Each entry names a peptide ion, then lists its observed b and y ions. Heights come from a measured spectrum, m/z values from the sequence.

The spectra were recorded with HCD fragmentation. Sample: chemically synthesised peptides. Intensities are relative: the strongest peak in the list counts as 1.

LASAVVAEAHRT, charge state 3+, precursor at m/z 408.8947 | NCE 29
pico m/z 120.066, int. 0.06 <y1>
pico m/z 185.128, int. 0.34 <b2>
pico m/z 207.116, int. 0.02 <y3²⁺>
pico m/z 242.635, int. 0.04 <y4²⁺>
pico m/z 272.160, int. 0.03 <b3>
pico m/z 276.167, int. 0.09 <y2>
pico m/z 307.156, int. 0.02 <y5²⁺>
pico m/z 342.675, int. 0.15 <y6²⁺>
pico m/z 392.209, int. 0.26 <y7²⁺>
pico m/z 413.226, int. 0.15 <y3>
pico m/z 441.743, int. 0.20 <y8²⁺>
pico m/z 477.262, int. 0.08 <y9²⁺>
pico m/z 484.263, int. 0.33 <y4>
pico m/z 520.778, int. 0.21 <y10²⁺>
pico m/z 541.334, int. 0.01 <b6>
pico m/z 556.296, int. 0.12 <y11²⁺>
pico m/z 613.305, int. 0.38 <y5>
pico m/z 684.342, int. 1.00 <y6>
pico m/z 783.411, int. 0.69 <y7>
pico m/z 882.479, int. 0.12 <y8>
pico m/z 953.516, int. 0.02 <y9>

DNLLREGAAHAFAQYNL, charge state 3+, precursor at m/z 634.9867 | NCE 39
pico m/z 132.102, int. 0.30 <y1>
pico m/z 230.077, int. 0.16 <b2>
pico m/z 246.145, int. 0.07 <y2>
pico m/z 343.161, int. 0.06 <b3>
pico m/z 371.198, int. 0.02 <b6²⁺>
pico m/z 539.275, int. 1.00 <b10²⁺>
pico m/z 574.794, int. 0.90 <b11²⁺>
pico m/z 612.346, int. 0.04 <b5>
pico m/z 648.328, int. 0.40 <b12²⁺>
pico m/z 683.847, int. 0.24 <b13²⁺>
pico m/z 741.389, int. 0.03 <b6>
pico m/z 747.876, int. 0.09 <b14²⁺>
pico m/z 869.448, int. 0.07 <b8>
pico m/z 940.485, int. 0.75 <b9>
pico m/z 1077.544, int. 0.07 <b10>
pico m/z 1148.581, int. 0.03 <b11>

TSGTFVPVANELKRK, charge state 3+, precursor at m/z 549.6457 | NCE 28
pico m/z 147.113, int. 0.02 <y1>
pico m/z 189.087, int. 0.34 <b2>
pico m/z 246.108, int. 0.05 <b3>
pico m/z 272.700, int. 0.01 <y4²⁺>
pico m/z 303.214, int. 0.02 <y2>
pico m/z 337.221, int. 0.01 <y5²⁺>
pico m/z 347.156, int. 0.06 <b4>
pico m/z 394.243, int. 0.01 <y6²⁺>
pico m/z 429.761, int. 0.03 <y7²⁺>
pico m/z 431.309, int. 0.01 <y3>
pico m/z 479.296, int. 0.01 <y8²⁺>
pico m/z 494.225, int. 0.02 <b5>
pico m/z 527.822, int. 1.00 <y9²⁺>
pico m/z 544.393, int. 0.02 <y4>
pico m/z 577.356, int. 0.26 <y10²⁺>
pico m/z 593.293, int. 0.01 <b6>
pico m/z 650.890, int. 0.26 <y11²⁺>
pico m/z 673.436, int. 0.01 <y5>
pico m/z 701.414, int. 0.10 <y12²⁺>
pico m/z 729.925, int. 0.58 <y13²⁺>
pico m/z 750.912, int. 0.01 <b14²⁺>
pico m/z 773.441, int. 0.15 <y14²⁺>
pico m/z 787.478, int. 0.02 <y6>
pico m/z 858.516, int. 0.04 <y7>
pico m/z 957.584, int. 0.01 <y8>
pico m/z 1054.637, int. 0.22 <y9>
pico m/z 1153.705, int. 0.01 <y10>
pico m/z 1300.774, int. 0.01 <y11>

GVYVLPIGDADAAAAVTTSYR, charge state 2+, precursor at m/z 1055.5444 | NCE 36
pico m/z 157.097, int. 0.05 <b2>
pico m/z 175.119, int. 0.08 <y1>
pico m/z 320.160, int. 1.00 <b3>
pico m/z 338.182, int. 0.02 <y2>
pico m/z 419.229, int. 0.20 <b4>
pico m/z 425.214, int. 0.03 <y3>
pico m/z 526.262, int. 0.04 <y4>
pico m/z 532.313, int. 0.01 <b5>
pico m/z 627.310, int. 0.10 <y5>
pico m/z 629.366, int. 0.01 <b6>
pico m/z 656.312, int. 0.01 <y13²⁺>
pico m/z 726.378, int. 0.05 <y6>
pico m/z 789.892, int. 0.01 <y16²⁺>
pico m/z 797.415, int. 0.08 <y7>
pico m/z 868.452, int. 0.09 <y8>
pico m/z 939.489, int. 0.09 <y9>
pico m/z 1010.527, int. 0.32 <y10>
pico m/z 1125.553, int. 0.08 <y11>
pico m/z 1196.591, int. 0.20 <y12>
pico m/z 1311.618, int. 0.06 <y13>
pico m/z 1368.639, int. 0.18 <y14>
pico m/z 1481.723, int. 0.04 <y15>
pico m/z 1578.776, int. 0.44 <y16>
pico m/z 1691.860, int. 0.04 <y17>

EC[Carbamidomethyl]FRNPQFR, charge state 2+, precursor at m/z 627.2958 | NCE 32
pico m/z 175.119, int. 0.79 <y1>
pico m/z 290.081, int. 0.30 <b2>
pico m/z 322.187, int. 0.17 <y2>
pico m/z 409.225, int. 0.05 <y6²⁺>
pico m/z 450.246, int. 0.05 <y3>
pico m/z 466.706, int. 0.06 <b7²⁺>
pico m/z 482.759, int. 0.24 <y7²⁺>
pico m/z 547.299, int. 0.95 <y4>
pico m/z 562.775, int. 1.00 <y8²⁺>
pico m/z 593.250, int. 0.21 <b4>
pico m/z 661.342, int. 0.58 <y5>
pico m/z 707.293, int. 0.32 <b5>
pico m/z 804.346, int. 0.03 <b6>
pico m/z 932.404, int. 0.29 <b7>
pico m/z 1079.473, int. 0.29 <b8>

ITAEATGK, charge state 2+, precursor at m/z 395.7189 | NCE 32
pico m/z 147.113, int. 0.25 <y1>
pico m/z 204.134, int. 0.31 <y2>
pico m/z 215.139, int. 0.19 <b2>
pico m/z 305.182, int. 0.43 <y3>
pico m/z 376.219, int. 0.35 <y4>
pico m/z 505.262, int. 0.17 <y5>
pico m/z 576.299, int. 0.76 <y6>
pico m/z 677.346, int. 1.00 <y7>

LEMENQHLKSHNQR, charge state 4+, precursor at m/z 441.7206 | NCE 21
pico m/z 243.134, int. 0.16 <b2>
pico m/z 321.159, int. 0.01 <y5²⁺>
pico m/z 385.207, int. 0.01 <y6²⁺>
pico m/z 417.220, int. 0.01 <y3>
pico m/z 421.222, int. 0.02 <y10³⁺>
pico m/z 464.236, int. 0.06 <y11³⁺>
pico m/z 507.916, int. 1.00 <y12³⁺>
pico m/z 510.278, int. 0.03 <y8²⁺>
pico m/z 550.930, int. 0.28 <y13³⁺>
pico m/z 574.308, int. 0.03 <y9²⁺>
pico m/z 631.329, int. 0.05 <y10²⁺>
pico m/z 641.311, int. 0.01 <y5>
pico m/z 695.850, int. 0.06 <y11²⁺>

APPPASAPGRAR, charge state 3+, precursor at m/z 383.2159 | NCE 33
pico m/z 169.097, int. 0.22 <b2>
pico m/z 175.119, int. 0.07 <y1>
pico m/z 246.156, int. 0.02 <y2>
pico m/z 266.150, int. 0.03 <b3>
pico m/z 278.669, int. 0.03 <y5²⁺>
pico m/z 314.188, int. 0.01 <y6²⁺>
pico m/z 357.704, int. 0.05 <y7²⁺>
pico m/z 393.222, int. 0.11 <y8²⁺>
pico m/z 402.257, int. 0.01 <y3>
pico m/z 434.240, int. 0.01 <b5>
pico m/z 441.749, int. 1.00 <y9²⁺>
pico m/z 459.279, int. 0.01 <y4>
pico m/z 490.275, int. 0.64 <y10²⁺>
pico m/z 538.802, int. 0.01 <y11²⁺>
pico m/z 556.331, int. 0.10 <y5>
pico m/z 627.369, int. 0.02 <y6>
pico m/z 714.401, int. 0.06 <y7>
pico m/z 785.438, int. 0.06 <y8>
pico m/z 882.490, int. 0.08 <y9>